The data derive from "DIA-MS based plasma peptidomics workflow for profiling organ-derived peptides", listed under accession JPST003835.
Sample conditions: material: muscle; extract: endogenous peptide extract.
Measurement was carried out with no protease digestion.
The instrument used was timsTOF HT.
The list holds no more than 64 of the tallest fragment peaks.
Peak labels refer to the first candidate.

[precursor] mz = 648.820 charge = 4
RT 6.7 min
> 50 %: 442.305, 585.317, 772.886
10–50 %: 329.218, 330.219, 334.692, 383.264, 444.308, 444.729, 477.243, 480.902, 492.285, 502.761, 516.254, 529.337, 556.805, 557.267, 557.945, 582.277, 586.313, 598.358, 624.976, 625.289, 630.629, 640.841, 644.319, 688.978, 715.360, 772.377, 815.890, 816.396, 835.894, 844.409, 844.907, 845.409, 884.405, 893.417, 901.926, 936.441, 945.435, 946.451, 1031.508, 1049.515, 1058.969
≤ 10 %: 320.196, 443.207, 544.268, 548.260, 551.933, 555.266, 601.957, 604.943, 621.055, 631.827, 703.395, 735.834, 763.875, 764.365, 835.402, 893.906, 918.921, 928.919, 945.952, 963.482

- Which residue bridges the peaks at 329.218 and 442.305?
  With a residue mass of 113.084, leucine or isoleucine (L/I) matches the gap of 113.087.

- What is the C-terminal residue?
  K, lysine.

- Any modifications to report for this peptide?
  No, there is none to report.

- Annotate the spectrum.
  492.285 [y8++]; 556.805 [y9++]; 585.317 [y10++]; 715.360 [y12++]; 477.243 [y12+++]; 772.377 [y13++]; 815.890 [y14++]; 544.268 [y14+++]; 844.409 [y15++]; 901.926 [y16++]; 945.435 [y17++]; 630.629 [y17+++]; 329.218 [b3]; 442.305 [b4]; 529.337 [b5]; 703.395 [b7]; 1049.515 [b11]; 582.277 [b12++]; 640.841 [y11-H2O++]; 763.875 [y13-NH3++]; 835.402 [y15-H2O++]; 835.894 [y15-NH3++]; 893.417 [y16-NH3++]; 936.441 [y17-H2O++]; 598.358 [b6-H2O]; 1031.508 [b11-H2O]; 516.254 [b11-H2O++]; 644.319 [p-H2O++++]; 772.886 [y13++ isotope]; 844.907 [y15++ isotope]; 845.409 [y15++ 2nd isotope]

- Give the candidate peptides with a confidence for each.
  1. SKIISSSSDGSNMEGESSYSKRKK: confident, 99%

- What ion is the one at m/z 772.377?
  The peak at m/z 772.377 comes from y13++, that is, the last 13 residues (NMEGESSYSKRKK), charge 2+.

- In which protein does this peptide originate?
  Seminal vesicle secretory protein 4 (Svs4, P18419), residues 81 to 104.